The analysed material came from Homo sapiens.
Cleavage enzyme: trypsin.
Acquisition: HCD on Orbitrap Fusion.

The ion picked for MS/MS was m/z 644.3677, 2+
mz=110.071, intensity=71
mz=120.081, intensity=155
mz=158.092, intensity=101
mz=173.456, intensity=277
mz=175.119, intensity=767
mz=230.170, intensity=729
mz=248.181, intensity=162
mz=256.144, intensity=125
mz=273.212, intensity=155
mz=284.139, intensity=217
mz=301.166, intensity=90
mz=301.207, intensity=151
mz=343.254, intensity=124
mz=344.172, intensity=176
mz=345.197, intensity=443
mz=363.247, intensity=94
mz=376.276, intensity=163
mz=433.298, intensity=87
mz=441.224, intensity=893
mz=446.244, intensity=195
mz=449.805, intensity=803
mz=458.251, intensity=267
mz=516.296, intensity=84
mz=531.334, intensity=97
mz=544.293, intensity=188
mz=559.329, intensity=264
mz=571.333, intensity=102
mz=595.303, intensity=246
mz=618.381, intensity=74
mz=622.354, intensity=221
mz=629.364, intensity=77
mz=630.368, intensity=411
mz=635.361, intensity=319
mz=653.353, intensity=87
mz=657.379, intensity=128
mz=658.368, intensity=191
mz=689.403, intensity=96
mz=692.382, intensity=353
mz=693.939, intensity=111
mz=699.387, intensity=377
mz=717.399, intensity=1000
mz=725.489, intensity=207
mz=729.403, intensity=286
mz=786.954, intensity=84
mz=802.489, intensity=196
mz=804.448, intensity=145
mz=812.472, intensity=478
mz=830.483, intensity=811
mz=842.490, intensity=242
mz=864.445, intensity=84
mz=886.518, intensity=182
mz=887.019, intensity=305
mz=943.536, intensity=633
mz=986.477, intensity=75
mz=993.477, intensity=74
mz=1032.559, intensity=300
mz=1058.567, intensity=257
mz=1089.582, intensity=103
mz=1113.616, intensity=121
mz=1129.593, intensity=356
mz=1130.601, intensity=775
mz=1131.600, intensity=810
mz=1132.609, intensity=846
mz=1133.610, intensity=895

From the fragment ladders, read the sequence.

Neutral mass 1286.721 Da (precursor m/z 644.3677, 2+).

y series read C-terminus first; origin at water plus a proton (19.018):
y1 175.119: +156.101 = R
y3 458.251: +283.132 = a gap that may be P + W (this step gives no order)
y4 571.333: +113.082 = L/I
y5 658.368: +87.035 = S
y6 729.403: +71.035 = A
y7 842.490: +113.087 = L/I
y8 943.536: +101.046 = T
From the final y ion to the full peptide (MH+): 344.19 = D with the terminal +229.16

Reading from the N-terminal end, the b series starts at a proton (1.007):
b1 345.197: +344.190 = D with the terminal +229.16
b2 446.244: +101.047 = T
b3 559.329: +113.085 = L/I
b4 630.368: +71.039 = A
b5 717.399: +87.031 = S
b6 830.483: +113.084 = L/I
b8 1113.616: +283.133 = a gap that may be P + W (this step gives no order)
What remains between the final b ion and the whole peptide (MH+, less water)? 156.10 = R

What the steps support is [TMT6plex]-DTLASL{283.133}R; they leave the rest open. Any L could be I.

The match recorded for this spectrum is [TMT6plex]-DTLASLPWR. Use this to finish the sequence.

283.133 = PW (calculated 283.132)
Whole peptide: calculated 1286.719 Da, measured 1286.721.

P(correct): 0.99
Labelled peaks:
- y1-NH3, 158.092
- y1, 175.119
- intact tag, 230.170
- internal PW-CO, 256.144
- internal PW, 284.139
- y2-NH3, 344.172
- b1, 345.197
- y3-NH3, 441.224
- b2, 446.244
- y3, 458.251
- a3, 531.334
- b3, 559.329
- y4, 571.333
- b4, 630.368
- parent-H2O(2+), 635.361
- y5, 658.368
- a5, 689.403
- b5-H2O, 699.387
- b5, 717.399
- y6, 729.403
- a6, 802.489
- b6-H2O, 812.472
- b6, 830.483
- y7, 842.490
- y8, 943.536
- b8, 1113.616
Further peaks fit a co-eluting peptide: [TMT6plex]-AQDLFLDGVPLRK[TMT6plex] (3+), giving y1 376.276, b3 544.293, b4 657.379, b5 804.448, b7 1032.559, b8 1089.582